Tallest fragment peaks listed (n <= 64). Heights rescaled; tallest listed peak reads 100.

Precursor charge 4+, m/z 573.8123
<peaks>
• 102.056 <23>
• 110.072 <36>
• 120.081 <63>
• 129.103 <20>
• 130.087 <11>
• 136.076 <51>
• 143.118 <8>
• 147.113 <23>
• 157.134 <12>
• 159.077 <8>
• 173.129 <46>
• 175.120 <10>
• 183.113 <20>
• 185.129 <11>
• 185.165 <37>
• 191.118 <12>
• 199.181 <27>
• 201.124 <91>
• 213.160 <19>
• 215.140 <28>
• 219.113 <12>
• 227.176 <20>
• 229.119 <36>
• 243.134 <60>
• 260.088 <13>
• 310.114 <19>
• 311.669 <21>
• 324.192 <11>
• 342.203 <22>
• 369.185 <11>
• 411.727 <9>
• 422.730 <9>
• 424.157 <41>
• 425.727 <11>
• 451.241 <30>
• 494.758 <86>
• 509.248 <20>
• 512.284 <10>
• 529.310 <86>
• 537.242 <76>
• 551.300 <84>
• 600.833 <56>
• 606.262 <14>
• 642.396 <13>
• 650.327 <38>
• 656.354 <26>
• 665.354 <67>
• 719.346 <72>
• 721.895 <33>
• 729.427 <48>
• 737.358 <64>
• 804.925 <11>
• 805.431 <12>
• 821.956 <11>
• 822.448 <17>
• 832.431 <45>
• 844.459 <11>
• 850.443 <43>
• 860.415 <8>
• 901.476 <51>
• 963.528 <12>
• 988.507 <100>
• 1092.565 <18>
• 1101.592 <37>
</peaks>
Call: DGHNLISLLEVLSGDSLPREK
Assignment confidence: almost certain
Competing matches: none
PTMs: none; Theoretical neutral mass: 2291.2121 Da; Precursor error: +3.5 ppm; Protein match: Plectin (PLEC, Q15149); Protein positions: 209-229; Observed mass: 2291.220 Da; Stretches of unproven order: D1-H3, P18-E20
Ion assignments:
<peaks>
• 102.056 <23> (immonium E)
• 110.072 <36> (immonium H)
• 120.081 <63> (?)
• 129.103 <20> (y1-H2O)
• 130.087 <11> (y1-NH3)
• 136.076 <51> (?)
• 143.118 <8> (?)
• 147.113 <23> (y1)
• 157.134 <12> (?)
• 159.077 <8> (?)
• 173.129 <46> (IS-CO internal)
• 175.120 <10> (?)
• 183.113 <20> (IS-H2O internal)
• 185.129 <11> (?)
• 185.165 <37> (VL-CO internal)
• 191.118 <12> (?)
• 199.181 <27> (LI-CO internal)
• 201.124 <91> (IS internal)
• 213.160 <19> (VL internal)
• 215.140 <28> (LE-CO internal)
• 219.113 <12> (?)
• 227.176 <20> (LI internal)
• 229.119 <36> (EV internal)
• 243.134 <60> (LE internal)
• 260.088 <13> (SGD internal)
• 310.114 <19> (b3)
• 311.669 <21> (?)
• 324.192 <11> (LEV-H2O internal)
• 342.203 <22> (LEV internal)
• 369.185 <11> (b7^2)
• 411.727 <9> (?)
• 422.730 <9> (y7^2)
• 424.157 <41> (b4)
• 425.727 <11> (b8^2)
• 451.241 <30> (y8^2)
• 494.758 <86> (y9^2)
• 509.248 <20> (a5)
• 512.284 <10> (y4-NH3)
• 529.310 <86> (y4)
• 537.242 <76> (b5)
• 551.300 <84> (y10^2)
• 600.833 <56> (y11^2)
• 606.262 <14> (?)
• 642.396 <13> (y5)
• 650.327 <38> (b6)
• 656.354 <26> (y12-H2O^2)
• 665.354 <67> (y12^2)
• 719.346 <72> (b7-H2O)
• 721.895 <33> (y13^2)
• 729.427 <48> (y6)
• 737.358 <64> (b7)
• 804.925 <11> (?)
• 805.431 <12> (?)
• 821.956 <11> (y15^2)
• 822.448 <17> (a8)
• 832.431 <45> (b8-H2O)
• 844.459 <11> (y7)
• 850.443 <43> (b8)
• 860.415 <8> (?)
• 901.476 <51> (y8)
• 963.528 <12> (b9)
• 988.507 <100> (y9)
• 1092.565 <18> (b10)
• 1101.592 <37> (y10)
</peaks>

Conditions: Taxon: Homo sapiens. HLA class I peptidomes were profiled by immunoprecipitation and LC-MS/MS across several cancer cell lines and primary fibroblasts to examine how protein abundance and turnover shape antigen presentation. Peptides from multiple allelic binding specificities were identified, and binding motifs were determined. Sample details: material: cells; extract: HLA class I bound peptides (immunoprecipitation); fraction: SCX fraction 3. Fragmentation used: HCD.